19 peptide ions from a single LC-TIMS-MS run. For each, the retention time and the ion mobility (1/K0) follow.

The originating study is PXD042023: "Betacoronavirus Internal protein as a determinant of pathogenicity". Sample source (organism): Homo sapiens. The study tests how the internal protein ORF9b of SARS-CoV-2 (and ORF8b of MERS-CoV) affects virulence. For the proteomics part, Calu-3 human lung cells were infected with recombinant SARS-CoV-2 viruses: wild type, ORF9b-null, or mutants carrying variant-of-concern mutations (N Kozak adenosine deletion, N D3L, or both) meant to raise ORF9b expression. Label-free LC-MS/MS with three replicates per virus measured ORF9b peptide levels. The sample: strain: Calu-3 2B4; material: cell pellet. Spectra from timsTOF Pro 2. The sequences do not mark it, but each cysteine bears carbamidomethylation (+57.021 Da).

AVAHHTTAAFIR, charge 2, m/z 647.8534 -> 1/K0 0.959, RT 11.9 min
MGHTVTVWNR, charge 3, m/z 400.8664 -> 1/K0 0.745, RT 19.2 min
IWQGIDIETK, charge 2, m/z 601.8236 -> 1/K0 0.915, RT 36.6 min
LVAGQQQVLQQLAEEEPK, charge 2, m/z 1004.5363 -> 1/K0 1.274, RT 40.8 min
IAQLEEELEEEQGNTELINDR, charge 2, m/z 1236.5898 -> 1/K0 1.284, RT 41.7 min
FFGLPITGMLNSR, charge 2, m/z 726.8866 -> 1/K0 1.022, RT 51.2 min
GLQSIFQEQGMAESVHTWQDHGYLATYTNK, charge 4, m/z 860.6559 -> 1/K0 1.039, RT 43.9 min
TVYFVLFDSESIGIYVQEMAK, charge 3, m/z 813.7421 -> 1/K0 1.071, RT 56.9 min
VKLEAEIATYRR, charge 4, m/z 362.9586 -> 1/K0 0.737, RT 22.5 min
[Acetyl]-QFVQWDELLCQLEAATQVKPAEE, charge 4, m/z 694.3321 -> 1/K0 0.937, RT 24.1 min
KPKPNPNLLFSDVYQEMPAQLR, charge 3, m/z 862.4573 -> 1/K0 1.008, RT 43.4 min
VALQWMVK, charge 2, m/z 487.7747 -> 1/K0 0.844, RT 37.4 min
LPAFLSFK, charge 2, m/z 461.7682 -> 1/K0 0.804, RT 43.3 min
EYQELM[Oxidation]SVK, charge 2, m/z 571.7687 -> 1/K0 0.902, RT 19.9 min
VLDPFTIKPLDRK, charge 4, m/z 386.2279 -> 1/K0 0.746, RT 35.7 min
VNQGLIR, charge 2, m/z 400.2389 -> 1/K0 0.743, RT 14.9 min
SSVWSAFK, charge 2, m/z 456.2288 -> 1/K0 0.781, RT 32.0 min
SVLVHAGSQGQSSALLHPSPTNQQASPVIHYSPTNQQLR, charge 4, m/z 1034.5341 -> 1/K0 1.090, RT 33.4 min
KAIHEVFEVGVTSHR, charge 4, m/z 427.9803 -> 1/K0 0.782, RT 19.7 min